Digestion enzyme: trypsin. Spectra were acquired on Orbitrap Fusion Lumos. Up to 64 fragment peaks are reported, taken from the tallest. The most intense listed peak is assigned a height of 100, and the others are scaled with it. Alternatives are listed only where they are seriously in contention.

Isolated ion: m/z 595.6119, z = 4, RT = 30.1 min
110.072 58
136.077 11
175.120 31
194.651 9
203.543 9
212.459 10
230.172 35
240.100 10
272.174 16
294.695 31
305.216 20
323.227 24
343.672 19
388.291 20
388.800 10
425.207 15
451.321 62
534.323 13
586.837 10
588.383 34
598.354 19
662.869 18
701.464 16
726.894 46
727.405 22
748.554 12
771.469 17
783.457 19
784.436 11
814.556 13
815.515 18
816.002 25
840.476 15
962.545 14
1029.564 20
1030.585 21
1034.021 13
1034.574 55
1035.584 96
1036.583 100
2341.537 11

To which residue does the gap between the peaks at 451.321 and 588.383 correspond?
The step is 137.062; histidine (H) has residue mass 137.059 and matches it.

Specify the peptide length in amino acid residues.
Residues: 12.

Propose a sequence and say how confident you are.
  (tmtpro)-SDQK(tmtpro)QEQLLLHK(tmtpro) - 0.99

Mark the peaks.
imm H: 110.072
y2^2: 294.695
cleaved tag: 305.216
y1: 451.321
b4^2: 534.323
y2: 588.383
b5^2: 598.354
b6^2: 662.869
y3: 701.464
b7^2: 726.894
b8^2: 783.457
y4: 814.556

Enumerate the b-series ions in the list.
b4, b5, b6, b7 and b8.

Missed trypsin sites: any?
1, located after K4.

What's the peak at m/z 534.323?
The ion b4^2 accounts for m/z 534.323: the first 4 residues (SDQK), charge 2+.